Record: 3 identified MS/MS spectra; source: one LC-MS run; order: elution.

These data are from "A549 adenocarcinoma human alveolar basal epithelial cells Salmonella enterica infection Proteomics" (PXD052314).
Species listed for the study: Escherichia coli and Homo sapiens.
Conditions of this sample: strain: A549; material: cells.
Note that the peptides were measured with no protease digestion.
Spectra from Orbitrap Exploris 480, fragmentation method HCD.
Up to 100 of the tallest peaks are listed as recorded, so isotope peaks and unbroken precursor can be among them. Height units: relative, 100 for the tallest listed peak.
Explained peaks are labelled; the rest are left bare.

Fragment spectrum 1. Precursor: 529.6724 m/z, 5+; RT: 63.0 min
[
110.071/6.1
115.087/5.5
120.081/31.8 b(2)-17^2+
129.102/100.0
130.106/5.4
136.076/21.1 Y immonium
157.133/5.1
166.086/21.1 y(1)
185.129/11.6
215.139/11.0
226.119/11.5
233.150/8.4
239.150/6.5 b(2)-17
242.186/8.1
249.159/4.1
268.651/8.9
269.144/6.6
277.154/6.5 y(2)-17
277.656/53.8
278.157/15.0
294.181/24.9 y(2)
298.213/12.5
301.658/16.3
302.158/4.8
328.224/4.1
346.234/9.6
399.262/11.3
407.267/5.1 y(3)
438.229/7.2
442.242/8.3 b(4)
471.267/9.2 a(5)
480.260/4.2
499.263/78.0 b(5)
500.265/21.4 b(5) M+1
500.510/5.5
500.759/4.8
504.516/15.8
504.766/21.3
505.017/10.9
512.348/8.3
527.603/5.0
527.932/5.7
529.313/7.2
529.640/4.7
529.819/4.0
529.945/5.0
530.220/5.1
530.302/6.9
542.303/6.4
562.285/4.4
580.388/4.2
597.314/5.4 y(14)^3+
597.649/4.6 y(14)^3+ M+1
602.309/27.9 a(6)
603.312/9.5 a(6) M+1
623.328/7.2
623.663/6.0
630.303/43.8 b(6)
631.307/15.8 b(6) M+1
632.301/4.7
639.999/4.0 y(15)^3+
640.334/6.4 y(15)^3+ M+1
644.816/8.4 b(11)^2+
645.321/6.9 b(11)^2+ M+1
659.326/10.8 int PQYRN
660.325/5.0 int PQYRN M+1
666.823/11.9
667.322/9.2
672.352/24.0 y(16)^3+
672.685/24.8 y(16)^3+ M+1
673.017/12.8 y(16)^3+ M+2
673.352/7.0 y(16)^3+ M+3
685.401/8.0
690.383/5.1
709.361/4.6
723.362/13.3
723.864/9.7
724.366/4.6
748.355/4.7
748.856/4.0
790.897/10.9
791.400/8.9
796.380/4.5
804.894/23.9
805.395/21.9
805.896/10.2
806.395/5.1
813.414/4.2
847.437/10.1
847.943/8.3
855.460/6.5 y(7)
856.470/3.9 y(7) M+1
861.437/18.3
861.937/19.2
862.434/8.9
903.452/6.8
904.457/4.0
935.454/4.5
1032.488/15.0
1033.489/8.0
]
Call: VRGEGMPQYRNPFEKGDLYIKF (99%)
Molecular formula: C121H182N32O33S

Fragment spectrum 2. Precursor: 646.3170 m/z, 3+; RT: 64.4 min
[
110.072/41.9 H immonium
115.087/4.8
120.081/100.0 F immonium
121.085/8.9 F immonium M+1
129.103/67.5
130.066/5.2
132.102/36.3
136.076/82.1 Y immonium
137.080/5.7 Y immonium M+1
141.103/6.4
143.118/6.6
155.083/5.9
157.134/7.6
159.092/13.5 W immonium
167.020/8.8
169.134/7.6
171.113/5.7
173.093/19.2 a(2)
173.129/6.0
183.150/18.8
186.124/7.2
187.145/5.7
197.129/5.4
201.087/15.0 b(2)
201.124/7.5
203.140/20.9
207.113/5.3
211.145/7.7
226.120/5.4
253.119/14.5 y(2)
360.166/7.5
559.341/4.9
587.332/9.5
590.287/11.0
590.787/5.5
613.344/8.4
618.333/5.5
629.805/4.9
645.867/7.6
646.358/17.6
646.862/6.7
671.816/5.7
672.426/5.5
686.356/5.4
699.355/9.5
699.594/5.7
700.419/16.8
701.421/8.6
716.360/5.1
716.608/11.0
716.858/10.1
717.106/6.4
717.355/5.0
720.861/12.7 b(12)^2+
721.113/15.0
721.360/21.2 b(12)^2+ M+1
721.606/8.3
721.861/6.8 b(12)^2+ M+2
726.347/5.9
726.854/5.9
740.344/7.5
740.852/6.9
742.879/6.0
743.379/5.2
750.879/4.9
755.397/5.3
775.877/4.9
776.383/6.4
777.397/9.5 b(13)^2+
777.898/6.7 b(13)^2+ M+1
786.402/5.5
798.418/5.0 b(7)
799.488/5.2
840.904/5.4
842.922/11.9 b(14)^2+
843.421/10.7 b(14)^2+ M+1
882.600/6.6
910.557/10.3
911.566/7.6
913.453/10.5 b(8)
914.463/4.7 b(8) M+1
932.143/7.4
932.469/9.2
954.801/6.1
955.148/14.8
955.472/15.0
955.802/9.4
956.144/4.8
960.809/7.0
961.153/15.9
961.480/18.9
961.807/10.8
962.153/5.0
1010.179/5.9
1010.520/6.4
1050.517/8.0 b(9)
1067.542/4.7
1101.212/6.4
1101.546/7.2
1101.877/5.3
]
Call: AEAWARLDHKFDLMYA (99%)
Molecular formula: C89H129N23O24S

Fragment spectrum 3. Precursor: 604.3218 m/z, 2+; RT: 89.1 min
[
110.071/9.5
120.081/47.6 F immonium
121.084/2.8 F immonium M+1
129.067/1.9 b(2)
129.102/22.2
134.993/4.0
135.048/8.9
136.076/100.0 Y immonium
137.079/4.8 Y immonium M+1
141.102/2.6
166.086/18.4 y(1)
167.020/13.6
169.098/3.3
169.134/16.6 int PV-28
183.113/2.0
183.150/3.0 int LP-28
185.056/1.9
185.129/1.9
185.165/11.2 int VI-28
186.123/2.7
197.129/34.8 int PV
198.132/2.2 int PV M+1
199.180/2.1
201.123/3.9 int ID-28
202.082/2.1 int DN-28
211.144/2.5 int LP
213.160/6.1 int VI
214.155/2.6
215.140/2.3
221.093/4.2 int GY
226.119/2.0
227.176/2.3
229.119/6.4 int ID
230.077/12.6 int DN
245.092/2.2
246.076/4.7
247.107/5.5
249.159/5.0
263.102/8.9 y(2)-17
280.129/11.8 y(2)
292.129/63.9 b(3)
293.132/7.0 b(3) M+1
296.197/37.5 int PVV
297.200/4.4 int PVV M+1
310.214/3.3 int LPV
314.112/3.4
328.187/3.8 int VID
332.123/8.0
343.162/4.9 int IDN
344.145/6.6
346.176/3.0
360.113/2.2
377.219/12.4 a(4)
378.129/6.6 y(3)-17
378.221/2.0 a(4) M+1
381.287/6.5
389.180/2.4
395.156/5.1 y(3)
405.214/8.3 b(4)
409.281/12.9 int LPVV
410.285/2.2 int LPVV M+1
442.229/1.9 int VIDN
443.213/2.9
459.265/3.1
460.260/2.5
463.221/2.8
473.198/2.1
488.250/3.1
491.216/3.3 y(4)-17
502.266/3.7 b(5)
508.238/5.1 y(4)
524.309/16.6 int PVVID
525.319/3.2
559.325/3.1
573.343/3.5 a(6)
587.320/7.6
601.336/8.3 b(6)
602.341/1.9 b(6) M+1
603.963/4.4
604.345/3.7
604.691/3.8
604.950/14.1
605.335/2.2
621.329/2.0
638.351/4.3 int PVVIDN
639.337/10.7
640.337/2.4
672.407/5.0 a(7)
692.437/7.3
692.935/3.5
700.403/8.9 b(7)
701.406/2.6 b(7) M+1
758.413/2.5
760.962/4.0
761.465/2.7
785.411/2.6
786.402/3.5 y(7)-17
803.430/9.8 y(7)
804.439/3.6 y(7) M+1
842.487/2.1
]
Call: AGYLPVVIDNF (99%)
Molecular formula: C58H86N12O16